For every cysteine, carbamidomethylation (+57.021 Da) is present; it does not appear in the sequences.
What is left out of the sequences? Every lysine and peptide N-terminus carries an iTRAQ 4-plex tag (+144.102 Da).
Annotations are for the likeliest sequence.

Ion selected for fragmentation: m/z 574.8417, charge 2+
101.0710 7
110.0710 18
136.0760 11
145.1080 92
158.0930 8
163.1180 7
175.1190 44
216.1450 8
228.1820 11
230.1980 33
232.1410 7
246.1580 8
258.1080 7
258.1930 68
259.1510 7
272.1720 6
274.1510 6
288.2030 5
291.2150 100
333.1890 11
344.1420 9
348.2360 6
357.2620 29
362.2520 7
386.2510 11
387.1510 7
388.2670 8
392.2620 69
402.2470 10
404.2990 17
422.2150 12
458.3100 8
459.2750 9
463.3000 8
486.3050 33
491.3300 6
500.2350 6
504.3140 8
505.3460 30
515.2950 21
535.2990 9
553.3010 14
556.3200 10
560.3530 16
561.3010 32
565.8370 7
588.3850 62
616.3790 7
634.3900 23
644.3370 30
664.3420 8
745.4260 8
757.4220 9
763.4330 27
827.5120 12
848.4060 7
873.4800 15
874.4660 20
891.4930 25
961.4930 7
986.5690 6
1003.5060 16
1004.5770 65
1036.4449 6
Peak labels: y1 at 291.2150, y2 at 392.2620, y3 at 505.3460, y4 at 634.3900, y5 at 763.4330, y6 at 891.4930, b1 at 258.1930, b2 at 386.2510, b3 at 515.2950, b4 at 644.3370, b5 at 757.4220, y4-H2O at 616.3790, y5-H2O at 745.4260, y6-H2O at 873.4800, y6-NH3 at 874.4660, a1 at 230.1980, p-H2O 2+ at 565.8370, int. QE at 258.1080, int. QEE at 387.1510, int. QEEI at 500.2350, imm Q at 101.0710, whole tag at 145.1080
Candidate peptides: {"LQEEITK": "medium, 70%", "LQEELTK": "very low, 30%"}
Leucine and isoleucine cannot be told apart here.

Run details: The sample derives from Mus musculus. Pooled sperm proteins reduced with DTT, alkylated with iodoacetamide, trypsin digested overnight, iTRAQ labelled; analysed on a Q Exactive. The peptides result from digestion with trypsin. Spectra were acquired on Q Exactive.